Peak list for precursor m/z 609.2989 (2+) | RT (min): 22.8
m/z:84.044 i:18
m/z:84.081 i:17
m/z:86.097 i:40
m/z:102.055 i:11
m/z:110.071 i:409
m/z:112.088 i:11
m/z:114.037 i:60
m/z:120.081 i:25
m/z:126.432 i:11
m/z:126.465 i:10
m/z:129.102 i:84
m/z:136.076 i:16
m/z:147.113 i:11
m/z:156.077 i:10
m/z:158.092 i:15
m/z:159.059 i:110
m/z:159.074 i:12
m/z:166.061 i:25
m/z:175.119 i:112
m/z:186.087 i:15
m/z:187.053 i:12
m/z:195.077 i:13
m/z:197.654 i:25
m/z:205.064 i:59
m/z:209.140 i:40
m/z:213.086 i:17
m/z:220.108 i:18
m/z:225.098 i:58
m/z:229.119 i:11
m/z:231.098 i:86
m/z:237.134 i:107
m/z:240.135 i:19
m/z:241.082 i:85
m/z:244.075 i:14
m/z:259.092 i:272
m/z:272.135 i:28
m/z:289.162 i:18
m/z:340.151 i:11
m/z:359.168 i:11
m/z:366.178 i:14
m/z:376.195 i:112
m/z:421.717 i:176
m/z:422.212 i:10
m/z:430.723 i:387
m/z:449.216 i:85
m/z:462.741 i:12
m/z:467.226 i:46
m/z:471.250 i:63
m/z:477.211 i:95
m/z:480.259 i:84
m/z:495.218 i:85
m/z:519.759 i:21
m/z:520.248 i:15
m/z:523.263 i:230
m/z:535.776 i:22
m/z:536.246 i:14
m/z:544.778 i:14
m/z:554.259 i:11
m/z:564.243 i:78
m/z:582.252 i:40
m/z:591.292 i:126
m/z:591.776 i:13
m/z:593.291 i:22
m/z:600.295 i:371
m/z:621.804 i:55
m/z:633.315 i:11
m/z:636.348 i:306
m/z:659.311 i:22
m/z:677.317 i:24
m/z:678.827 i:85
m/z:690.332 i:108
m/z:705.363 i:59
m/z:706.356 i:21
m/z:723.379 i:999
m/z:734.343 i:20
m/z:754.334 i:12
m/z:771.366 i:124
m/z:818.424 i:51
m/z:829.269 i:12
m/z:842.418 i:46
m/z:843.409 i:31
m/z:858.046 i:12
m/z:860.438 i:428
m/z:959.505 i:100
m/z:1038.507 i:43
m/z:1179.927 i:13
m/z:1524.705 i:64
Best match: EEVHSLFSNR (99%)
PTMs: none | Monoisotopic mass: 1216.5836 Da | Mass error: -0.3 ppm | Bond coverage: 9 of 9 | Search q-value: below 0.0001 | Protein: Translocation protein sec72 (SMACR_05140, A0A8S8ZMP0) | Location: 120-129 | Species: Sordaria macrospora | Neutral mass: 1216.583 Da | Order not fixed by the main ion series: none
Annotated peaks: 175.119 -> y1 | 289.162 -> y2 | 376.195 -> y3 | 523.263 -> y4 | 636.348 -> y5 | 723.379 -> y6 | 860.438 -> y7 | 430.723 -> y7++ | 959.505 -> y8 | 480.259 -> y8++ | 544.778 -> y9++ | 259.092 -> b2 | 495.218 -> b4 | 582.252 -> b5 | 158.092 -> y1-NH3 | 272.135 -> y2-NH3 | 359.168 -> y3-NH3 | 705.363 -> y6-H2O | 706.356 -> y6-NH3 | 843.409 -> y7-NH3 | 421.717 -> y7-H2O++ | 422.212 -> y7-NH3++ | 471.250 -> y8-H2O++ | 535.776 -> y9-H2O++ | 241.082 -> b2-H2O | 340.151 -> b3-H2O | 477.211 -> b4-H2O | 564.243 -> b5-H2O | 102.055 -> a1 | 231.098 -> a2 | 467.226 -> a4 | 554.259 -> a5 | 600.295 -> p-H2O++ | 209.140 -> internal VH-CO | 225.098 -> internal HS | 229.119 -> internal EV | 237.134 -> internal VH | 366.178 -> internal EVH | 84.044 -> imm(E-H2O) | 86.097 -> imm(L/I) | 110.071 -> imm(H) | 112.088 -> imm(R-NH3) | 120.081 -> imm(F)

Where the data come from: Organism: Sordaria macrospora. Conditions of this sample: strain: R19027 (wild type); genotype: wild type; genome: PRJNA391581; material: mycelium; time: 7 days; medium: BMM liquid medium; method: trypsin digestion, pH 8. Proteolytic enzyme: trypsin.